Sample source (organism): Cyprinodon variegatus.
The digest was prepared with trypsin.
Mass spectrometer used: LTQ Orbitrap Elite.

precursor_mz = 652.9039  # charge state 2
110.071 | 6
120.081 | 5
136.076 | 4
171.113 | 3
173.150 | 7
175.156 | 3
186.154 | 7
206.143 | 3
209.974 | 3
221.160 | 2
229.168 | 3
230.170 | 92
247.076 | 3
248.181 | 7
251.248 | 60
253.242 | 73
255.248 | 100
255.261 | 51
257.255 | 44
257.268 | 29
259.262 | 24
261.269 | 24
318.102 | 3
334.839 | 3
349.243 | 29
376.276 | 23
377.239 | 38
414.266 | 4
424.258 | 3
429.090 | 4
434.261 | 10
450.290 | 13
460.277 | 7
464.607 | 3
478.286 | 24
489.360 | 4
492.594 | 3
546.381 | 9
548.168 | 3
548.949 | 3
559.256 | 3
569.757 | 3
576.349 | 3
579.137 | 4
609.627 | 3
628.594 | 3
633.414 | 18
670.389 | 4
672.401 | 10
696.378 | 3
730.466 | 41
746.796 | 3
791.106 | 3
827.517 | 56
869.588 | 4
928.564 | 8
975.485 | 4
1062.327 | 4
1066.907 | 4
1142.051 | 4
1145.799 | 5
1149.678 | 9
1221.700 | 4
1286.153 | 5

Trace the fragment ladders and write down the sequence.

Neutral precursor mass: 1303.793 Da, from m/z 652.9039 at charge 2+.

From the C-terminus, the y series, with water plus one proton (19.018) as its origin:
y1 376.276: +357.258 = K(+229.16)
y2 489.360: +113.084 = L/I
y3 546.381: +57.021 = G
y4 633.414: +87.033 = S
y5 730.466: +97.052 = P
y6 827.517: +97.051 = P
y7 928.564: +101.047 = T
End of the y ladder to MH+: 376.24 = F with the terminal +229.16

b series, reading in from the N-terminus, initial value a proton (1.007):
b1 377.239: +376.232 = F with the terminal +229.16
b2 478.286: +101.047 = T

Peptide matched to the spectrum: (+229.16)-FTPPSGLK(+229.16), computed mass 1303.791 Da. The mass differences alone cannot distinguish L from I.

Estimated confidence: very high
Peaks accounted for: 376.276: y1 | 489.360: y2 | 546.381: y3 | 633.414: y4 | 730.466: y5 | 827.517: y6 | 414.266: y6 2+ | 928.564: y7 | 377.239: b1 | 478.286: b2 | 460.277: b2-H2O | 349.243: a1 | 450.290: a2 | 120.081: immonium F | 230.170: intact tag